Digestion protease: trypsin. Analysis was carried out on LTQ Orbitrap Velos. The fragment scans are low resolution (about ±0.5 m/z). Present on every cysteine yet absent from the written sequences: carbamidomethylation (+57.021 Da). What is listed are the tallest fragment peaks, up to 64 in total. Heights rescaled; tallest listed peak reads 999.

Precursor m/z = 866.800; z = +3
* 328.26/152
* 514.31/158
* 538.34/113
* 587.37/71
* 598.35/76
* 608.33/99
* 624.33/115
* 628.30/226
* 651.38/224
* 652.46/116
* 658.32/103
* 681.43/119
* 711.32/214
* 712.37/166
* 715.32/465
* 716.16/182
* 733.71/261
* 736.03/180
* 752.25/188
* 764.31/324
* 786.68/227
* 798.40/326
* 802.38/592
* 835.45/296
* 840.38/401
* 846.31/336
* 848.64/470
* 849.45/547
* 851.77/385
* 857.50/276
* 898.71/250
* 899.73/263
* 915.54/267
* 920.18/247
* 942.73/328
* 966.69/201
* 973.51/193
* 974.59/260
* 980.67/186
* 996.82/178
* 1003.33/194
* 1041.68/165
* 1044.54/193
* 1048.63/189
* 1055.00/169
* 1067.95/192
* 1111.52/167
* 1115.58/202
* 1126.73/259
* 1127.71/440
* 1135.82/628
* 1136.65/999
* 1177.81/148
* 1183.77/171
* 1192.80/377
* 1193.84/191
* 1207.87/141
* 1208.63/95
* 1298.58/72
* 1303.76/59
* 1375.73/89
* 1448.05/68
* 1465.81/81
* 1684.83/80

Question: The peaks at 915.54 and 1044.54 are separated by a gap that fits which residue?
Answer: The spacing of 129.00 matches glutamate (E), whose residue mass is 129.04.

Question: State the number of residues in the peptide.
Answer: Residues: 24.

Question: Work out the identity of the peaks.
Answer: y4 (514.31), y5 +N (628.30), y6 +S (715.32), y7 +S (802.38), y8 +I (915.54), y9 +E (1044.54), y10 +A (1115.58), y18++ (974.59), y21++ +PLL (1135.82), y22++ +L (1192.80), b3 +TLL (328.26), b5 +PL (538.34), b9 (980.67), b18++ (942.73), b23++ (1207.87), y22-H2O++ (1183.77), b14-H2O (1465.81), b6 or y12++ (651.38), y6 iso1 (716.16)

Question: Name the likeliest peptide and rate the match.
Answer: TLLPLLLESSTESVAEISSNSLER[Label:13C(6)15N(4)] - confident, 99%